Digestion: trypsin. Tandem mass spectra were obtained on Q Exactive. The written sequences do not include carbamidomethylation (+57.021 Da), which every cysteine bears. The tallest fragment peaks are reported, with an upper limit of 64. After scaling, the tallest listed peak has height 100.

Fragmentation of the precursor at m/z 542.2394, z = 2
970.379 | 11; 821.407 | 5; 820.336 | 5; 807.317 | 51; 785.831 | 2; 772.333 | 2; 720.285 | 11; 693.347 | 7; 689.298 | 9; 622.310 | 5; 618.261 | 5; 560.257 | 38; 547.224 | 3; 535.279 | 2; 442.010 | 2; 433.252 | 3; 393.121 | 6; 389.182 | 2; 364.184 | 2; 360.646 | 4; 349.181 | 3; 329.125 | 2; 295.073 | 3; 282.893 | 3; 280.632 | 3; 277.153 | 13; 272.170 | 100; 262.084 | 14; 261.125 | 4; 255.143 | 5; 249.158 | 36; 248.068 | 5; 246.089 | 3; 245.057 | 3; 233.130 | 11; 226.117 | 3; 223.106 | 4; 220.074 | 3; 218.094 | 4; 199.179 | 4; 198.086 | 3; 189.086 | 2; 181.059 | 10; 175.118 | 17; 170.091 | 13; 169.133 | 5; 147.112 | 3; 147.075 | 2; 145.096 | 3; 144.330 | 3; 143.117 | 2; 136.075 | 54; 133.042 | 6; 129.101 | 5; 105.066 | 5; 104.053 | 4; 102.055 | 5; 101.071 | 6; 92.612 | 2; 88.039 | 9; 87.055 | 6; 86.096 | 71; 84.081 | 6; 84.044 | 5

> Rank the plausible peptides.
IYSCPQCR
How sure: confident, 99%

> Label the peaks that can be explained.
y1 (175.118) | y4 (560.257) | y4 2+ (280.632) | y5 (720.285) | y5 2+ (360.646) | y6 (807.317) | y7 (970.379) | b2 (277.153) | b3 (364.184) | a2 (249.158) | SC-CO internal (220.074) | PQ internal (226.117) | SC internal (248.068) | immonium Q-NH3 (84.044) | immonium L/I (86.096) | immonium Q (101.071) | immonium C(cam) (133.042) | immonium Y (136.075)
Apparently also in the isolation window: NM(ox)MAACDPR, 2+, precursor 541.22. Ions: b2 (262.084) | y2 (272.170) | b3 (393.121) | y4 (547.224) | y5 (618.261) | y6 (689.298) | y7 (820.336)